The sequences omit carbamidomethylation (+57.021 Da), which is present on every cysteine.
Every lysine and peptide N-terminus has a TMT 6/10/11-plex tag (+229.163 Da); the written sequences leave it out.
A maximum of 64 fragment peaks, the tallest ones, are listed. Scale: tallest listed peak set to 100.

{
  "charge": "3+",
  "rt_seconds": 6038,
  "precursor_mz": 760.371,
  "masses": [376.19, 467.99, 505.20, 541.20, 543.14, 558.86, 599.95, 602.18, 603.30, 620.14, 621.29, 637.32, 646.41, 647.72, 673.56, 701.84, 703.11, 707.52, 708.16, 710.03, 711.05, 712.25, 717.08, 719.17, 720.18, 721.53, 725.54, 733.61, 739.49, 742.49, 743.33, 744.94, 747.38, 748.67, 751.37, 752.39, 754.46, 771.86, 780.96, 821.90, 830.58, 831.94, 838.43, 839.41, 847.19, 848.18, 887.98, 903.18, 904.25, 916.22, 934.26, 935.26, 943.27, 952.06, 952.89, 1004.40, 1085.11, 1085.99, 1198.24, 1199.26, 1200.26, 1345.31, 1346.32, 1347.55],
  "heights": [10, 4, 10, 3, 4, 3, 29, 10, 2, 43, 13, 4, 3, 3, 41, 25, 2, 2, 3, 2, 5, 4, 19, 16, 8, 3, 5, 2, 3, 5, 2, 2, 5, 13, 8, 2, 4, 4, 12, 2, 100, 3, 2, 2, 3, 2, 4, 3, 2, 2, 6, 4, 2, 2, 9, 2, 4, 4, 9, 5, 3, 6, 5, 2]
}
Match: YMADMDELFSQVDEK
Reliability: confident
Chemical formula: C94[13C]8H157N19[15N]2O33S2; Calculated monoisotopic mass: 2278.0903 Da; Protein match: E3 ubiquitin-protein ligase CHIP (Stub1, Q9WUD1); Taxon: Mus musculus; Order not fixed by the main ion series: Y1-D4, M5-E7
Peak annotations: 376.19 y1, 505.20 y2, 541.20 y7(2+), 543.14 b7(2+), 599.95 b8(2+), 602.18 y3-18, 603.30 y3-18+i, 620.14 y3, 621.29 y3+i, 673.56 b9(2+), 710.03 b4, 717.08 b10(2+), 719.17 y4, 720.18 y4+i, 780.96 b11(2+), 830.58 b12(2+), 847.19 y5, 848.18 y5+i, 916.22 y6-18, 934.26 y6, 935.26 y6+i, 952.89 b14(2+), 1085.11 b7, 1198.24 b8, 1199.26 b8+i, 1345.31 b9, 1346.32 b9+i

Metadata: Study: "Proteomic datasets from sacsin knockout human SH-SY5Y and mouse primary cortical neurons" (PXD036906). The biological source of the sample is Mus musculus. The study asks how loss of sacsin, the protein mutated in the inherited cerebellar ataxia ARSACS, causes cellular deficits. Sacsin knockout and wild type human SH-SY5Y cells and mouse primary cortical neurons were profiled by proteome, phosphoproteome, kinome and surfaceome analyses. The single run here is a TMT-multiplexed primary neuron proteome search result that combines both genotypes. The proteins had been digested by trypsin. Fragmentation type: CID. The fragment scans are low resolution (about ±0.5 m/z).